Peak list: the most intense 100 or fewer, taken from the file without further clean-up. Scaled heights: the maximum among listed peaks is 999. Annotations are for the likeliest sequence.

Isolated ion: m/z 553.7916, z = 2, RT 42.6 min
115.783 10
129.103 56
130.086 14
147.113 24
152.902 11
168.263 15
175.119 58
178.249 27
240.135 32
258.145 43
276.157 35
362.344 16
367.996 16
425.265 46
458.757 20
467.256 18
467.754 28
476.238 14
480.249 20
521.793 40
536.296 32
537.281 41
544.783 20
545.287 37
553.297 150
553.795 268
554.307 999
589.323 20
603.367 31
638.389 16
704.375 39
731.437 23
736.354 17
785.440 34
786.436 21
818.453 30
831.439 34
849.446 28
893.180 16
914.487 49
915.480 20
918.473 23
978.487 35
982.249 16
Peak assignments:
mz,ion
147.11,y1
276.16,y2
476.24,y4
589.32,y5
736.35,y6
849.45,y7
978.49,y8
258.15,b2
831.44,b7
129.10,y1-H2O
130.09,y1-NH3
785.44,y7-CH4SO
914.49,y8-CH4SO
240.14,b2-H2O
638.39,b6-CH4SO
521.79,prec-CH4SO++
544.78,prec-H2O++
545.29,prec-NH3++
553.80,prec++
Peptide candidates:
1. KELM[Oxidation]LAEEK - confident, 99%
Modifications: oxidation on M4 | Cleavages seen: 7 of 8 | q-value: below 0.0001 | Species: Caenorhabditis elegans | Measured neutral mass: 1105.569 Da | Order not shown by the fragments: A6-E7

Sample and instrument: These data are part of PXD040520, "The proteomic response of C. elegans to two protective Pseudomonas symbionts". The sample was taken from Caenorhabditis elegans. Sample details: material: whole body; genotype: wild type; treatment: Pseudomonas lurida MYb11; time: 12 h post L4 (young adult); medium: peptone-free medium plates. The peptides result from digestion with trypsin. MS2 spectra: HCD, acquired on Orbitrap Fusion Lumos.